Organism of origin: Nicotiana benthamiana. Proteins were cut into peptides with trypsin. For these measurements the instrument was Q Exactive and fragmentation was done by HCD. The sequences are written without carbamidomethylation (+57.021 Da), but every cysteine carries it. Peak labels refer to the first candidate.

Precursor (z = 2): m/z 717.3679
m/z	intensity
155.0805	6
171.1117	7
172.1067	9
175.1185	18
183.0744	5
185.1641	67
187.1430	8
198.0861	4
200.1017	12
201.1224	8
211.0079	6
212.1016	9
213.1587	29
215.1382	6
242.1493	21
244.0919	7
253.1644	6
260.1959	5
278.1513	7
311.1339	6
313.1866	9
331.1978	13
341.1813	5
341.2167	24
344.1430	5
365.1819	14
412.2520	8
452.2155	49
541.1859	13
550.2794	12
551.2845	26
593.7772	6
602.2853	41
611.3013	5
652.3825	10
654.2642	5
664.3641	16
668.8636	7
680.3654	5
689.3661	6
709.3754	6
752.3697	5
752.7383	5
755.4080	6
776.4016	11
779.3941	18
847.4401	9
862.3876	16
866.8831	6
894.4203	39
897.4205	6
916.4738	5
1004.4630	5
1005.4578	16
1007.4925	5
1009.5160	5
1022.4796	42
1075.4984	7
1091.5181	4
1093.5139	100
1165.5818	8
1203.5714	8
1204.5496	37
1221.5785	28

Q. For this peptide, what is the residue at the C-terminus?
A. Lysine (K)

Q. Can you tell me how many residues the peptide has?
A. 13 residues in total.

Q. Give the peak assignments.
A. {"278.1513": "y(2)", "365.1819": "y(3)", "452.2155": "y(4)", "551.2845": "y(5)", "664.3641": "y(6)", "779.3941": "y(7)", "894.4203": "y(8)", "1022.4796": "y(9)", "1093.5139": "y(10)", "1221.5785": "y(11)", "213.1587": "b(2)", "341.2167": "b(3)", "412.2520": "b(4)", "1004.4630": "y(9)-H2O", "1005.4578": "y(9)-NH3", "1075.4984": "y(10)-H2O", "1203.5714": "y(11)-H2O", "1204.5496": "y(11)-NH3", "602.2853": "y(11)-H2O 2+", "185.1641": "a(2)", "172.1067": "int(QA-CO)", "200.1017": "int(QA)", "242.1493": "int(LQ)", "244.0919": "int(QD)", "313.1866": "int(LQA)", "344.1430": "int(DDL)"}

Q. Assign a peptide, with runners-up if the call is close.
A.
1. VLQAQDDLVSSMK: high

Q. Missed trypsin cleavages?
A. Count: 0.

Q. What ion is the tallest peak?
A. m/z 1093.5139 is labelled y(10), which refers to the last 10 residues (AQDDLVSSMK), charge 1+.

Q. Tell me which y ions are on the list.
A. y2, y3, y4, y5, y6, y7, y8, y9, y10 and y11.

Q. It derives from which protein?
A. V-type proton ATPase subunit E-like (LOC104236705, A0A1U7XH68, Nicotiana sylvestris), residues 81 to 93 (shared; other genes: 1).